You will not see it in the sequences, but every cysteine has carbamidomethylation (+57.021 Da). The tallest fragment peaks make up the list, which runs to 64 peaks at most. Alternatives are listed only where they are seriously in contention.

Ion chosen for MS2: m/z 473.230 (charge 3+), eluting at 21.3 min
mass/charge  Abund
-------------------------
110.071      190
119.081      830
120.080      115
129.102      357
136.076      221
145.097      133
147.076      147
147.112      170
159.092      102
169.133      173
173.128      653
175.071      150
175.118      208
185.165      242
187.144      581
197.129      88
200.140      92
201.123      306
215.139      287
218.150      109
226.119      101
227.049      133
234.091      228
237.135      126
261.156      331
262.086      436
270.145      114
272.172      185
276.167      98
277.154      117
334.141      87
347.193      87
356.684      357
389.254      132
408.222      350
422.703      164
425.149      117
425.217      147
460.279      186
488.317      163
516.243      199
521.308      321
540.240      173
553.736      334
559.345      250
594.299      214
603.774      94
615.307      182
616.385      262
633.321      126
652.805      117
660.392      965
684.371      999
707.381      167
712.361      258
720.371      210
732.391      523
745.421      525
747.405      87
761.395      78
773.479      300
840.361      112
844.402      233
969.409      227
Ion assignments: y8++ (553.736) | a2 (185.165) | y7 (969.409) | Imm-Y (136.076) | y1 (175.118) | Imm-H (110.071) | y4 (540.240) | y3 (425.217) | y10++ (652.805) | y6 (840.361) | Imm-W (159.092)
Possible peptides:
1. IVVHENWDSYR: good, 90%
Elemental formula: C64H92N18O19; Share of listed intensity explained: 13%; Backbone bonds with an ion: 7 of 10; Order not shown by the fragments: N6-W7, S9-Y10
Looks chimeric with: TCYLFNK, charge 2, m/z 473.23; its peaks: y1 (147.112) | y2 (261.156) | b2 (262.086) | y3 (408.222) | b3 (425.149) | y4 (521.308) | y5 (684.371) | y6 (844.402)

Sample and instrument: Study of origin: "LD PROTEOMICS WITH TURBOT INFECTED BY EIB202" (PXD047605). Organism(s): Scophthalmus maximus. Experimental condition: material: liver lipid droplets; time: 48 hours post-injection; treatment: PBS injection (control). Digestion protease: trypsin. Which instrument and fragmentation? Q Exactive HF and HCD.